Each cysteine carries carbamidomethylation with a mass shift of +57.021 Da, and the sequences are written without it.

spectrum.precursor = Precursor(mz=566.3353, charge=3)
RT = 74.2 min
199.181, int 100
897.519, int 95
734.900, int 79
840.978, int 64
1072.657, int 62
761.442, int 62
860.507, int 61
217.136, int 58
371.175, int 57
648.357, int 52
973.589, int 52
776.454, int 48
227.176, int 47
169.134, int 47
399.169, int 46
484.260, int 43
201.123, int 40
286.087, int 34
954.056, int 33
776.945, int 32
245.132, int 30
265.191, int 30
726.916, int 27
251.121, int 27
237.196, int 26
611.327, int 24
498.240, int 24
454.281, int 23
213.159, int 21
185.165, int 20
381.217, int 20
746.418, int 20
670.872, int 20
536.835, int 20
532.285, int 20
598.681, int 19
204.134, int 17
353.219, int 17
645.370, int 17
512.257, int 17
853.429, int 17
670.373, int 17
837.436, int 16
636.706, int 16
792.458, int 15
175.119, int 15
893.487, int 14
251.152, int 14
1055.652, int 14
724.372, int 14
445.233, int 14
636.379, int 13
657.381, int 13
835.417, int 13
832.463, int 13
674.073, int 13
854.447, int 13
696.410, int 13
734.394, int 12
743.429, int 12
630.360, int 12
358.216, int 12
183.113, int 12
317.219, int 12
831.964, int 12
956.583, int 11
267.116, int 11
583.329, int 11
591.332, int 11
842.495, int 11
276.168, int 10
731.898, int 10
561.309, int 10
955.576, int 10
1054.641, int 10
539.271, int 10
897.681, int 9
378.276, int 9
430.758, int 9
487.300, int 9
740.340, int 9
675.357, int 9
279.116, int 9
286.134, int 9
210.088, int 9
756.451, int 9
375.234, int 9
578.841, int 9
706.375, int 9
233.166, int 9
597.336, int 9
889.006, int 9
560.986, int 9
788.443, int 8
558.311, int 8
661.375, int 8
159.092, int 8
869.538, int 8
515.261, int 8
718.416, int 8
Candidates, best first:
- LLGN[Ammonia-loss]MIVIVLGHHLGK, probability 0.70
Precursor neutral mass: 1695.984 Da
Labelled peaks:
- a2, 199.181
- y2, 204.134
- b2, 227.176
- int. GN[Ammonia-loss]M, 286.087
- y3, 317.219
- a4, 353.219
- b4, 381.217
- int. LGN[Ammonia-loss]M, 399.169
- y8++, 430.758
- int. LGHH, 445.233
- y4, 454.281
- a5, 484.260
- y9++, 487.300
- b5, 512.257
- y10++, 536.835
- y5, 591.332
- y6, 648.357
- y7, 761.442
- y15++, 792.458
- y8, 860.507
- y9, 973.589
- y10, 1072.657

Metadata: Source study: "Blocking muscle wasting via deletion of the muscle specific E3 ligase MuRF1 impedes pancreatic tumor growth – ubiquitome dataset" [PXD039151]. This sample is of Mus musculus origin. Peptides were generated by digestion with trypsin. The spectra come from Orbitrap Fusion Lumos, and fragmentation was by HCD.